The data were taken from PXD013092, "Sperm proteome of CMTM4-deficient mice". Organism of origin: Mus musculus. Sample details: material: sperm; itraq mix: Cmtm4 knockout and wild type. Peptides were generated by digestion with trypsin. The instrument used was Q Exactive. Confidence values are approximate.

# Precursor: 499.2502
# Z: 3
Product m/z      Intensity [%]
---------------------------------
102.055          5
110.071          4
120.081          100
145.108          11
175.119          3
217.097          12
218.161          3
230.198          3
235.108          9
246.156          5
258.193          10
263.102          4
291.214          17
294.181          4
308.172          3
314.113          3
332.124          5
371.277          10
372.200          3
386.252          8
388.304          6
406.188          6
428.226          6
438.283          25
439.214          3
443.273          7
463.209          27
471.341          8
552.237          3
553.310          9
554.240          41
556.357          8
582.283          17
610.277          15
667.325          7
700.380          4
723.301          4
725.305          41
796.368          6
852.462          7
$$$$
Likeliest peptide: [iTRAQ4plex]-YMDIEFDFK[iTRAQ4plex], 0.99
PTMs: an iTRAQ 4-plex tag on the N-terminus and an iTRAQ 4-plex tag on K9
Calculated mass: 1494.7308 Da
Intensity explained: 52%
Bonds covered: 8 of 8
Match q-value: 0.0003
Residues the ladder does not order: none
Fragment matches:
- E immonium, 102.055
- F immonium, 120.081
- tag ion, 145.108
- int FD-CO, 235.108
- int FD, 263.102
- y1, 291.214
- b1, 308.172
- y2, 438.283
- b2, 439.214
- y3, 553.310
- b3, 554.240
- b4, 667.325
- y4, 700.380
- b5, 796.368